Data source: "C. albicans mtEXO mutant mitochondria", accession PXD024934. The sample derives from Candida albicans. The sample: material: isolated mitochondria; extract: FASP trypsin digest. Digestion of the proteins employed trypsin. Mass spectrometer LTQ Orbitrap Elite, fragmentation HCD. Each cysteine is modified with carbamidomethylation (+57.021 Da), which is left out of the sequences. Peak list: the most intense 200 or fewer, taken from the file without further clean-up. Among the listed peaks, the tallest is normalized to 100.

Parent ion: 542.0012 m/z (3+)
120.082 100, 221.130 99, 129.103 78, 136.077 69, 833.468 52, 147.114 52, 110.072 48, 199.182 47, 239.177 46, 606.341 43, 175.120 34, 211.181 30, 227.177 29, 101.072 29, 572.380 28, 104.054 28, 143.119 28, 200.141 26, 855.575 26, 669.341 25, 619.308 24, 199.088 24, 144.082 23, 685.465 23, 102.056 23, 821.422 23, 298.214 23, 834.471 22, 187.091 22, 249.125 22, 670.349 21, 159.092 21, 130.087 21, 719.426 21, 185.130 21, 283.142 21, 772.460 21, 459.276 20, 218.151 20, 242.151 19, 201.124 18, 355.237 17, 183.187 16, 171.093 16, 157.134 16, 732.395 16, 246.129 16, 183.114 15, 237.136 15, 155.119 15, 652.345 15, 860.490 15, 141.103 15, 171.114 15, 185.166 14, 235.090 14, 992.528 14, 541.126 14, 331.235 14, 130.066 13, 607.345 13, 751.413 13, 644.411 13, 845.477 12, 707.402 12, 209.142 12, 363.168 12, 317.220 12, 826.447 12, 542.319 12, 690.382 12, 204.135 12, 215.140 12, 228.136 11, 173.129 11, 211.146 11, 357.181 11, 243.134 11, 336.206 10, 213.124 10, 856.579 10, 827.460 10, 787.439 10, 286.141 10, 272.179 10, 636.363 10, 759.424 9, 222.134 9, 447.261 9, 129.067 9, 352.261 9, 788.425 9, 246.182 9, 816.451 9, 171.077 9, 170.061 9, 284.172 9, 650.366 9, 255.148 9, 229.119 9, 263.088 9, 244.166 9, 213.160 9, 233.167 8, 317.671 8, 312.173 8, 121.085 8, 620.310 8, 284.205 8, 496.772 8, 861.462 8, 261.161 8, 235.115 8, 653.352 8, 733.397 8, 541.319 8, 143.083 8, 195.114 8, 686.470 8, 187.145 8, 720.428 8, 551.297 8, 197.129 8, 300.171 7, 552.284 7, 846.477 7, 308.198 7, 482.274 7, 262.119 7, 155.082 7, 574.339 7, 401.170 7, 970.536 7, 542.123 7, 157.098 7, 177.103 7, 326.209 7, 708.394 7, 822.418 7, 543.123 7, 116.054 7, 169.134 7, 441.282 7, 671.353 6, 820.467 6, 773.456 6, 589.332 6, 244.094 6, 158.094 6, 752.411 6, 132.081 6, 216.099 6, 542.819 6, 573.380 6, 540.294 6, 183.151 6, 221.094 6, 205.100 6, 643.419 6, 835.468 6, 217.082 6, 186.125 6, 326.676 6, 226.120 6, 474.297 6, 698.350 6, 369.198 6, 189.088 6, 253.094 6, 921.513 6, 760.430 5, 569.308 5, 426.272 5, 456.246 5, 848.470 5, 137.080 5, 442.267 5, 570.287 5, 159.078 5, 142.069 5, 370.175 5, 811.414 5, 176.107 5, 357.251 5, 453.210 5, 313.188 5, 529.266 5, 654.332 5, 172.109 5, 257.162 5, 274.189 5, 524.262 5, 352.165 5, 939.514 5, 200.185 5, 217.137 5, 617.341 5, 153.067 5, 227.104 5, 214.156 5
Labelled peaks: y1 +K (147.114), y2 +A (218.151), y3 +L (331.235), y5 +IQ (572.380), y6 +L (685.465), y8 +GL (855.575), b2 +KA (200.141), b5 +PGQ (482.274), b6 +S (569.308), b9 +TVG (826.447), y1-H2O (129.103), y1-NH3 (130.087), y2-NH3 (201.124), y4-H2O (441.282), y4-NH3 (442.267), b2-NH3 (183.114), b4-H2O (336.206), b6-H2O (551.297), b6-NH3 (552.284), b7-H2O (652.345), b7-H2O++ (326.676), b8-H2O (751.413), b10-H2O (921.513), imm Q (101.072), y5 M+1 (573.380), b7-H2O M+1 (653.352), y6 M+1 (686.470), b8-H2O M+1 (752.411), y8 M+1 (856.579)
Shortlist: {"KAPGQSTVGLLIQLAK": "probable"}
Error: +6.0 ppm; Explained intensity: 18%; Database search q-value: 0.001; Residues whose order the peaks leave open: K1-A2, P3-Q5, T7-V8, I12-Q13